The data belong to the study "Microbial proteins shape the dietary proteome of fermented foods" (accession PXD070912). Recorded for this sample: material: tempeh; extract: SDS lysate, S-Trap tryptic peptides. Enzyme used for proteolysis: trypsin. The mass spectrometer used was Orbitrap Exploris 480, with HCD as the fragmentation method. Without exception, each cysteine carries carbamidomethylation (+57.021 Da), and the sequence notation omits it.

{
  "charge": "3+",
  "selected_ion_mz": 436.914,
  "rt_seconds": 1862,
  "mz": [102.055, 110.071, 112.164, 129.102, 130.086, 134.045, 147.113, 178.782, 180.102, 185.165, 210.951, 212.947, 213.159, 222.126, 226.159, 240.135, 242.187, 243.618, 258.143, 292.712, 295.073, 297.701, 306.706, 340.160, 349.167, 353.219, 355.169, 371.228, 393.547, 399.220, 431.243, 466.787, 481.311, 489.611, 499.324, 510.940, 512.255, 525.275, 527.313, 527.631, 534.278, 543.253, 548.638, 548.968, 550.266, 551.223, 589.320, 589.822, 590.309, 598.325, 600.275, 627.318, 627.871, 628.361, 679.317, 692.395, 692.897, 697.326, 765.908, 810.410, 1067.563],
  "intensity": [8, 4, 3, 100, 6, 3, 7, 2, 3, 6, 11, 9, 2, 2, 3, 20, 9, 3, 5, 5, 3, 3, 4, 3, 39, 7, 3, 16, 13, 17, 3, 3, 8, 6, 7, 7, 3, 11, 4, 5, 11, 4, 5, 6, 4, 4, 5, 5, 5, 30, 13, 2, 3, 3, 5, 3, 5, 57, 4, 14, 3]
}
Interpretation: IKEKLPGGHSDK (confident)
Matched intensity: 75%
Bonds covered: 10 of 11
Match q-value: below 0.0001
Stretches of unproven order: S10-D11
Annotation: 147.113 (y1) | 349.167 (y3) | 243.618 (y4++) | 543.253 (y5) | 600.275 (y6) | 697.326 (y7) | 810.410 (y8) | 534.278 (y10++) | 598.325 (y11++) | 399.220 (y11+++) | 242.187 (b2) | 371.228 (b3) | 499.324 (b4) | 306.706 (b5++) | 129.102 (y1-H2O) | 130.086 (y1-NH3) | 679.317 (y7-H2O) | 340.160 (y7-H2O++) | 525.275 (y10-H2O++) | 589.320 (y11-H2O++) | 353.219 (b3-H2O) | 481.311 (b4-H2O) | 297.701 (b5-H2O++) | 431.243 (parent-NH3+++) | 240.135 (internal KE-H2O) | 258.143 (internal KE) | 551.223 (internal PGGHSD) | 102.055 (imm. E) | 110.071 (imm. H) | 589.822 (y11-H2O++ 13C)